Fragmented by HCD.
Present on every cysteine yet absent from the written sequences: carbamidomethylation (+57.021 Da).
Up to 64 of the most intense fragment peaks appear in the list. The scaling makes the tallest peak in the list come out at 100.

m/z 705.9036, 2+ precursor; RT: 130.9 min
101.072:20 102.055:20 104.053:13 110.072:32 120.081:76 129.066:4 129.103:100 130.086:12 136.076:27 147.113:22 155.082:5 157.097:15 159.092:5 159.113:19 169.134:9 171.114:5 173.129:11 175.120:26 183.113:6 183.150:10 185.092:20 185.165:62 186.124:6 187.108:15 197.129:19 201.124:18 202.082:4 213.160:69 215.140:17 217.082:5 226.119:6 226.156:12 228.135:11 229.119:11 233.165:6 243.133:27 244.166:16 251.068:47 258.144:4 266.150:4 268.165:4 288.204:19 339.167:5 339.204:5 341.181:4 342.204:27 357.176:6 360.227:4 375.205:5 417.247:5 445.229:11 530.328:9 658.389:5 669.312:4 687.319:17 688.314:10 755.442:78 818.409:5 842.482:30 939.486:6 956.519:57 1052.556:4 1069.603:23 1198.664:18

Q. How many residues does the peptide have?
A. Its length is 13 residues.

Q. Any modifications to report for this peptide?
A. The answer is no.

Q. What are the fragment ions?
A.
  175.120 y1
  288.204 y2
  417.247 y3
  530.328 y4
  658.389 y6
  755.442 y7
  842.482 y8
  956.519 y9
  1069.603 y10
  213.160 b2
  342.204 b3
  939.486 y9-NH3
  185.165 a2
  226.119 int(PGA)
  339.167 int(ELN-H2O)
  339.204 int(PGAI)
  357.176 int(ELN)
  102.055 imm E

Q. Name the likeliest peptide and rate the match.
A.
#1 VLELNSPGAIELR - 99%

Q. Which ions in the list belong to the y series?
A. y1, y2, y3, y4, y6, y7, y8, y9 and y10.

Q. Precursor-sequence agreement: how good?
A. Theoretical m/z = 705.9012, thus error = +3.4 ppm.